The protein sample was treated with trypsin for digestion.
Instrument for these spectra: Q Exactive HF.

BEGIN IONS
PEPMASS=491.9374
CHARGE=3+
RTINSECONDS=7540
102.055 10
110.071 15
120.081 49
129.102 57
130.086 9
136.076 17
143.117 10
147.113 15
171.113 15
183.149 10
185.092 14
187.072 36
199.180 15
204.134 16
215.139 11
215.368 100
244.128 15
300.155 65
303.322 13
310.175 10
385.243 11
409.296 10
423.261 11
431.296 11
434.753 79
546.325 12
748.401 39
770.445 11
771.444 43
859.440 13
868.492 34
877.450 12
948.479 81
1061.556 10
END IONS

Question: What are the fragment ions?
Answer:
| m/z | ion |
|---|---|
| 147.11 | y1 +K |
| 204.13 | y2 +G |
| 431.30 | y4 +KV |
| 546.33 | y5 +D |
| 748.40 | y7 +AM |
| 877.45 | y8 +E |
| 948.48 | y9 +A |
| 1061.56 | y10 +I |
| 171.11 | b2 +IG |
| 300.16 | b3 +E |
| 129.10 | y1-H2O |
| 130.09 | y1-NH3 |
| 859.44 | y8-H2O |
| 143.12 | a2 |
| 102.06 | imm. E |

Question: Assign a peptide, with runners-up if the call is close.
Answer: IGELIAEAMDKVGK, 0.99

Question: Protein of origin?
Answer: Chaperonin GroEL (groEL, B9L698, Nautilia profundicola), residues 158 to 171.

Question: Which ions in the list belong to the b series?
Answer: b2 and b3.

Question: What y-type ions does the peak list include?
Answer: y1, y2, y4, y5, y7, y8, y9 and y10.

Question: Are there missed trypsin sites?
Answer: 1, after K11.